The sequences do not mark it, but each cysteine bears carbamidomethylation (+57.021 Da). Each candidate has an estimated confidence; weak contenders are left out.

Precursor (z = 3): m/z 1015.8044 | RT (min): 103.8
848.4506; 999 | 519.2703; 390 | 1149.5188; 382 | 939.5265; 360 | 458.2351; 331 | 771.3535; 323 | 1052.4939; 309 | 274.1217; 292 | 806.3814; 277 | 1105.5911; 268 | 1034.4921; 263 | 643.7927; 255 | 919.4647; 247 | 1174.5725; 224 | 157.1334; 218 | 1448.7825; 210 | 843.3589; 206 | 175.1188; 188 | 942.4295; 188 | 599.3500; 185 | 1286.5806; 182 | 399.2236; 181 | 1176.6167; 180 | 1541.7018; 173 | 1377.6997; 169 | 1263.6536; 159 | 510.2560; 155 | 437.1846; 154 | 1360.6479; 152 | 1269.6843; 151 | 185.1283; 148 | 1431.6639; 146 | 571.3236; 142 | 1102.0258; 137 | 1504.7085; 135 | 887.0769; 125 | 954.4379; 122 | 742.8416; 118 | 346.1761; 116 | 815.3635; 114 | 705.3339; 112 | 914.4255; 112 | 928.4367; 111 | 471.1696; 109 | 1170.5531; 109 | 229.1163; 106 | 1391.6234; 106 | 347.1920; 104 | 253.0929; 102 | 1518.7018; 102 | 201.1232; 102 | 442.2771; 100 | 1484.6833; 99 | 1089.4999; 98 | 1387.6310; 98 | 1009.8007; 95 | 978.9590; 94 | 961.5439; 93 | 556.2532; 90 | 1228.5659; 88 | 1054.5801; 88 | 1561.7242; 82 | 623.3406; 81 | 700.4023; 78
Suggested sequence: ALSDGFDHVFTSGGIGPTHDDITADCIAR [99%]
Share of listed intensity explained: 49% | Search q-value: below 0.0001 | Protein match: Molybdenum cofactor biosynthesis domain protein (SPO3759, Q5LM04)
Peaks accounted for: a2 at 157.1334; y1 at 175.1188; b2 at 185.1283; int(LS) at 201.1232; int(DI) at 229.1163; int(DH) at 253.0929; y4 at 519.2703; y11^2 at 643.7927; y6 at 705.3339; y13^2 at 742.8416; y14^2 at 771.3535; y7 at 806.3814; a8 at 815.3635; b8 at 843.3589; y8 at 919.4647; y18^2 at 928.4367; b9 at 942.4295; y19^2 at 978.9590; precursor-H2O^3 at 1009.8007; y9 at 1034.4921; y20^2 at 1052.4939; b10 at 1089.4999; y21^2 at 1102.0258; y10 at 1149.5188; y22^2 at 1170.5531; y11 at 1286.5806; y12 at 1387.6310; b14 at 1391.6234; y13 at 1484.6833; b15 at 1504.7085; y14 at 1541.7018; b16 at 1561.7242
Probable co-eluting peptide: LCYFANSAGSIPGALYAEK (2+, m/z 1016.50): b2 at 274.1217; y3 at 347.1920; b3 at 437.1846; y4 at 510.2560; y5 at 623.3406; y8 at 848.4506; y11 at 1105.5911; y13 at 1263.6536; y14 at 1377.6997

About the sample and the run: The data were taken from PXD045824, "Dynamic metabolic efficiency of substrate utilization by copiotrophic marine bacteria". Species listed for the study: Alteromonas macleodii and Ruegeria pomeroyi DSS-3. Experimental condition: strain: DSS-3; material: cells; medium: glucose + acetate. Protein cleavage by trypsin. Source instrument: Orbitrap Fusion.